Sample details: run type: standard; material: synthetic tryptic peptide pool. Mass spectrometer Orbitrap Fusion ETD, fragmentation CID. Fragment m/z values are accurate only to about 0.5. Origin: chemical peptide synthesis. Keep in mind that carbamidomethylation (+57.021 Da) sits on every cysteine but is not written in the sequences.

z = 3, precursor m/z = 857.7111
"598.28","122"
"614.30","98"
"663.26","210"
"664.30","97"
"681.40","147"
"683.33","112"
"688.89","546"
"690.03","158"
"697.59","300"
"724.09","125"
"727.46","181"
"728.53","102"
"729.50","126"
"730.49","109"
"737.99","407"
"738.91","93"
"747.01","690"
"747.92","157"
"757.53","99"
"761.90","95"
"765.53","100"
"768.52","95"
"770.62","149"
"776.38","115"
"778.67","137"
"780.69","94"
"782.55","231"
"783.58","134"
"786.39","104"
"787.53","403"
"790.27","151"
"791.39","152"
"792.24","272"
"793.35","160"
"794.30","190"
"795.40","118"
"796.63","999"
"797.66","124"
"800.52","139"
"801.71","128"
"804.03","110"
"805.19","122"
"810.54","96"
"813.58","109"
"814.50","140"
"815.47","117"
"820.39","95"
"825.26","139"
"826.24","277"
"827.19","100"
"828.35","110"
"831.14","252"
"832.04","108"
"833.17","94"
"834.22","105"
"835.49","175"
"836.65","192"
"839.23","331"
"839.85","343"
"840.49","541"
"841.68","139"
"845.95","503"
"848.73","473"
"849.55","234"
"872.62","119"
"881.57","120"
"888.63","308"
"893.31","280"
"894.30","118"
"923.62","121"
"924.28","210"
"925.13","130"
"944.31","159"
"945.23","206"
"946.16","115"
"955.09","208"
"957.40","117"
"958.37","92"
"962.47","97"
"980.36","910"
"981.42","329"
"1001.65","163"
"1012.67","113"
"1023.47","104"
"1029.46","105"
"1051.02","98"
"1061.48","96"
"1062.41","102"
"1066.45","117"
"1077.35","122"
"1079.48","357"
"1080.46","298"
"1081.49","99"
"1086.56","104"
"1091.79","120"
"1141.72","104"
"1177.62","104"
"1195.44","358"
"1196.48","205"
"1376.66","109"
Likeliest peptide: PHSTFFDTFDPSLVSTEDEEDR
Estimated probability: 0.99
Mods: none; Formula: C112H159N27O43; Calculated mass: 2570.1085 Da; Cleavages seen: 9 of 21; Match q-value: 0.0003; Residues the ladder does not order: P1-F5, F6-D10, P11-L13, D21-R22
Fragment ions: b14++ at 796.63 | y8 at 980.36 | b13++ at 747.01 | y12++ at 688.89 | b14-H2O++ at 787.53 | b10 at 1195.44 | y9 at 1079.48 | b15++ at 839.85 | y8 13C at 981.42 | y7 at 893.31 | y6 at 792.24 | y5 at 663.26 | b17++ at 955.09 | b10 13C at 1196.48 | y17++ at 1001.65 | y6 13C at 793.35 | b10++ at 598.28 | y7 13C at 894.30 | b18++ at 1012.67 | y12 at 1376.66 | b20++ at 1141.72 | b9-H2O or y9-NH3 at 1062.41 | y5 13C at 664.30